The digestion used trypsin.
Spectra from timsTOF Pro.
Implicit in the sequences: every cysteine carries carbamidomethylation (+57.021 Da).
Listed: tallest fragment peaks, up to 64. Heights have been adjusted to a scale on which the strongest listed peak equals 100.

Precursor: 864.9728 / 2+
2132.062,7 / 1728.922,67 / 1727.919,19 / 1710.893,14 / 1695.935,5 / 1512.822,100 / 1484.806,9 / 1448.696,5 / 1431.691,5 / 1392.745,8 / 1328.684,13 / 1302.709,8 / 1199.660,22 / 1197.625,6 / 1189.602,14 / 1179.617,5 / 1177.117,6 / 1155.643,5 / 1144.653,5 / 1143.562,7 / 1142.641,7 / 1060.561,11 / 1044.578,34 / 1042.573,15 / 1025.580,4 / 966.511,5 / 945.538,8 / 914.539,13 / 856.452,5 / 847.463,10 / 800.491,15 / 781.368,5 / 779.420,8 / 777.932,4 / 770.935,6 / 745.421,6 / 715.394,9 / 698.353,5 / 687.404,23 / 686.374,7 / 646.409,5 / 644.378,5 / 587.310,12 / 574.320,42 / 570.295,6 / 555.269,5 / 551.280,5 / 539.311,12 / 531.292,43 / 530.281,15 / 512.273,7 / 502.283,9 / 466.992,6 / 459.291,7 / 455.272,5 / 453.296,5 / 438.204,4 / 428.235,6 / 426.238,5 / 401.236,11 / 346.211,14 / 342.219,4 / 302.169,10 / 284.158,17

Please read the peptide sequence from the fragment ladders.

The precursor sits at m/z 864.9728 with charge 2+, so the neutral mass is 1727.931 Da.

Starting from water plus a proton (19.018), the y series reads from the C-terminus:
y? 346.211: +327.193 = an unresolved gap
y? 459.291: +113.080 = L/I
y? 574.320: +115.029 = possibly D
y? 687.404: +113.084 = L/I
y? 800.491: +113.087 = L/I
y? 914.539: +114.048 = N
y? 1142.641: +228.102 = a gap that could be D + L/I, or E + V, or M + P, or N + N
y? 1199.660: +57.019 = G
y? 1328.684: +129.024 = E
Between the last y ion and the whole peptide (MH+): 400.25 = an unresolved gap

b series read N-terminus first; origin at a proton (1.007):
b? 302.169: +301.162 = an unresolved gap
b? 401.236: +99.067 = V
b? 530.281: +129.045 = E
b? 587.310: +57.029 = G
b? 686.374: +99.064 = V
b? 1155.643: +469.269 = an unresolved gap

The complement of y 914.539 lies 129.03 from b 686.374: E

These steps get as far as [301.162]VEGVENLL[115.029]L[327.193], leaving the gaps open. L stands for leucine or isoleucine, which have the same mass.

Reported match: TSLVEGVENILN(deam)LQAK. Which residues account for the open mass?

TSL weighs 301.164, for the gap of 301.162.
N(deam) weighs 115.027, for the gap of 115.029.
QAK weighs 327.191, for the gap of 327.193.
The peptide's calculated mass is 1727.931 Da.

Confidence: 0.98
Annotation: [(284.158, "b3-H2O"), (302.169, "b3"), (346.211, "y3"), (401.236, "b4"), (459.291, "y4"), (512.273, "b5-H2O"), (530.281, "b5"), (574.320, "y5"), (587.310, "b6"), (686.374, "b7"), (687.404, "y6"), (770.935, "y14^2"), (800.491, "y7"), (856.452, "prec-NH3^2"), (914.539, "y8"), (1025.580, "y9-H2O"), (1142.641, "y10"), (1155.643, "b11"), (1199.660, "y11"), (1328.684, "y12")]